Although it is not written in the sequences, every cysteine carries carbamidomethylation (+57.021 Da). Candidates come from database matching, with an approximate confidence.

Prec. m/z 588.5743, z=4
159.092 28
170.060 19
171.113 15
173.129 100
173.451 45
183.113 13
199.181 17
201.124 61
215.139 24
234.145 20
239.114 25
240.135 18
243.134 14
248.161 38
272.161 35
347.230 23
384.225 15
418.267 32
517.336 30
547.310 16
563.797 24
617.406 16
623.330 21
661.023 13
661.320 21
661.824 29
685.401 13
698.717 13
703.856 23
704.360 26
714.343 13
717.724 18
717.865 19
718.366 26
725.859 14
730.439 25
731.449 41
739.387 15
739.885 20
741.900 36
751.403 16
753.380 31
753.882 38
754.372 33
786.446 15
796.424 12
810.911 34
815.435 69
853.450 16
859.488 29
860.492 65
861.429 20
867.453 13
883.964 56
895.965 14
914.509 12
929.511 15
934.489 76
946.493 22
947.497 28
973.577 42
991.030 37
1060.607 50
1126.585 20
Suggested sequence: VTGIITHFLSEREIAHEGITK [99%]
Modifications: none | Matched intensity: 38% | Protein match: Cytokinin riboside 5'-monophosphate phosphoribohydrolase (HMPREF0397_2071, D5RFT6) | Location: 62-82 | Measured neutral mass: 2350.268 Da | Order not shown by the fragments: L9-H16, G18-I19, T20-K21
What each peak is:
159.092 28 ?
170.060 19 ?
171.113 15 ?
173.129 100 a2
173.451 45 ?
183.113 13 b2-H2O
199.181 17 ?
201.124 61 b2
215.139 24 ?
234.145 20 ?
239.114 25 ?
240.135 18 b3-H2O
243.134 14 ?
248.161 38 y2
272.161 35 TGI internal
347.230 23 ?
384.225 15 ?
418.267 32 y4
517.336 30 ?
547.310 16 y5
563.797 24 ?
617.406 16 ?
623.330 21 y16+++
661.023 13 y17+++
661.320 21 ?
661.824 29 ?
685.401 13 ?
698.717 13 y18+++
703.856 23 ?
704.360 26 ?
714.343 13 ?
717.724 18 y19+++
717.865 19 ?
718.366 26 ?
725.859 14 ?
730.439 25 ?
731.449 41 ?
739.387 15 ?
739.885 20 ?
741.900 36 y13++
751.403 16 y20+++
753.380 31 ?
753.882 38 ?
754.372 33 ?
786.446 15 ?
796.424 12 ?
810.911 34 ?
815.435 69 y14++
853.450 16 ?
859.488 29 ?
860.492 65 ?
861.429 20 ?
867.453 13 ?
883.964 56 y15++
895.965 14 ?
914.509 12 ?
929.511 15 ?
934.489 76 y16++
946.493 22 ?
947.497 28 ?
973.577 42 ?
991.030 37 y17++
1060.607 50 ?
1126.585 20 ?

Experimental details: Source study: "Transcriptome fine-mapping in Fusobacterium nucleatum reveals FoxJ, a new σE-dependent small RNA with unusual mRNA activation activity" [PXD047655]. The sample derives from Fusobacterium nucleatum subsp. nucleatum ATCC 23726. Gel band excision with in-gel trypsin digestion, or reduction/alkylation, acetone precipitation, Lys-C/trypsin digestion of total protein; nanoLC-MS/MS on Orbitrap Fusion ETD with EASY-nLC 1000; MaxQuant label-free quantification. Sample conditions: strain: ATCC 23726; material: cells; genome: NZ_CP028109.1. Digested with trypsin. Instrument: Orbitrap Fusion (fragmentation by HCD).